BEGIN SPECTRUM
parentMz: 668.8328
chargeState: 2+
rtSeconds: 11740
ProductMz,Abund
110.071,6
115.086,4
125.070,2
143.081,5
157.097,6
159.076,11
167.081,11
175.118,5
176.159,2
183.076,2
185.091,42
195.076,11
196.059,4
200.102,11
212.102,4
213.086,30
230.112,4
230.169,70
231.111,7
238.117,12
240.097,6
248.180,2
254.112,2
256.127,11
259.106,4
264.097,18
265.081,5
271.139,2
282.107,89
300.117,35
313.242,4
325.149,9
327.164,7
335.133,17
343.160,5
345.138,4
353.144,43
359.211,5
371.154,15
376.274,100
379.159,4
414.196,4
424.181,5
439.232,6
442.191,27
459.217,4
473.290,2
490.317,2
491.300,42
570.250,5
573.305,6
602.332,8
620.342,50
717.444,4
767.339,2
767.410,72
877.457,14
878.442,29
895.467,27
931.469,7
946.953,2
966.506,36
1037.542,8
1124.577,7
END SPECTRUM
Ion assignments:
- y1, 376.274
- y2, 491.300
- y3, 620.342
- y4, 767.410
- y5, 895.467
- y6, 966.506
- y7, 1037.542
- y8, 1124.577
- b2, 213.086
- b3, 300.117
- b4, 371.154
- b5, 442.191
- b6, 570.250
- y2-18, 473.290
- y3-18, 602.332
- y5-18, 877.457
- y5-17, 878.442
- y5-18^2+, 439.232
- b2-18, 195.076
- b3-18, 282.107
- b4-18, 353.144
- b5-18, 424.181
- a2, 185.091
- a4, 343.160
- a5, 414.196
- AA-28 internal, 115.086
- AA internal, 143.081
- SA internal, 159.076
- AQ internal, 200.102
- SAA-18 internal, 212.102
- SAA internal, 230.112
- PSA-18 internal, 238.117
- PSA internal, 256.127
- AAQ internal, 271.139
- PSAA internal, 327.164
- whole tag, 230.169
Best match: DPSAAQFEDK(+229.16)
Reliability: 0.99
Mods: a TMT 6/10/11-plex tag on K10 | Formula: C55[13C]4H90N13[15N]O21 | Theoretical neutral mass: 1335.6510 Da | Error: +0.1 ppm | Bond coverage: 8 of 9 | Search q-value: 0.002 | Neutral mass: 1335.651 Da | Order not fixed by the main ion series: D1-P2

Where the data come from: The analysed material came from Chlamydomonas reinhardtii. Sample conditions: method: TMT 6-plex, Q Exactive Plus. The proteins had been digested by trypsin. Peptides were fragmented with HCD.